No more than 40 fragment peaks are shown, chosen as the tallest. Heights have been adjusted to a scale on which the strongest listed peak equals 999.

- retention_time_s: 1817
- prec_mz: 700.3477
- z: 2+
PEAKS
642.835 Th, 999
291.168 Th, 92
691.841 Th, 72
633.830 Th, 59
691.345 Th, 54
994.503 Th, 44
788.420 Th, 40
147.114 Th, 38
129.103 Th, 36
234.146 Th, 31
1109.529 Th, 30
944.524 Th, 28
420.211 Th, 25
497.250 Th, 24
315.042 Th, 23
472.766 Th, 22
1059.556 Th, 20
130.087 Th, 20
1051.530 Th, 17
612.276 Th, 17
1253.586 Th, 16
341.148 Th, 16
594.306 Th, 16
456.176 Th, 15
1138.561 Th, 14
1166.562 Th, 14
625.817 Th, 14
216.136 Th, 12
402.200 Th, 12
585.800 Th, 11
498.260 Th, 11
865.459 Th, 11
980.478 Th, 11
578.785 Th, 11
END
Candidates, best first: {"DPQDRPGTLEGSK": "99%"}
Modifications: none
Precursor mass error: +4.9 ppm
Explained intensity: 94%
Protein match: Probable G-protein coupled receptor 156 (GPR156, Q8NFN8)
Location: 667-679
Observed mass: 1398.681 Da
Matched peaks:
| m/z | ion |
|---|---|
| 147.114 | y1 |
| 234.146 | y2 |
| 291.168 | y3 |
| 420.211 | y4 |
| 788.420 | y8 |
| 944.524 | y9 |
| 472.766 | y9++ |
| 1059.556 | y10 |
| 594.306 | y11++ |
| 642.835 | y12++ |
| 341.148 | b3 |
| 456.176 | b4 |
| 612.276 | b5 |
| 980.478 | b9 |
| 1109.529 | b10 |
| 1166.562 | b11 |
| 1253.586 | b12 |
| 129.103 | y1-H2O |
| 130.087 | y1-NH3 |
| 216.136 | y2-H2O |
| 402.200 | y4-H2O |
| 585.800 | y11-NH3++ |
| 633.830 | y12-H2O++ |
| 1138.561 | a11 |
| 691.345 | p-H2O++ |
| 691.841 | p-NH3++ |
| 497.250 | int(PQDR) |
| 498.260 | int(PGTLE) |

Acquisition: Species of origin: Homo sapiens. Precursor fragmentation: HCD.